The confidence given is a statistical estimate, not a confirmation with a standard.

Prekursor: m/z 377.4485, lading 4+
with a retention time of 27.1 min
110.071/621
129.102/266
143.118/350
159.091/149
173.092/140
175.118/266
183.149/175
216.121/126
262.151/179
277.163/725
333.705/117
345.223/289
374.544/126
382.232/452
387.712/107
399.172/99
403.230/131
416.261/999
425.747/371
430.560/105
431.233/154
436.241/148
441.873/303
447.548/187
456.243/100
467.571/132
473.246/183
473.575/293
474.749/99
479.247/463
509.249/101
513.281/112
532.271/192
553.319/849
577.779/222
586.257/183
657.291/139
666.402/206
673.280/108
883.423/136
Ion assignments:
imm H	110.071
y1	175.118
y5++	277.163
y6++	333.705
y3	345.223
y7++	382.232
y4	416.261
y8++	425.747
y9-NH3++	474.749
y5	553.319
b6	657.291
y6	666.402
Top hit: (+43.01)-QGKGQDSPLHAVAR - 99%
Calculated mass: 1505.7699 Da | Measured neutral mass: 1505.765 Da | Order not shown by the fragments: Q1-D6, V12-A13

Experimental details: The sample originates from Homo sapiens. Fragmentation was done with HCD.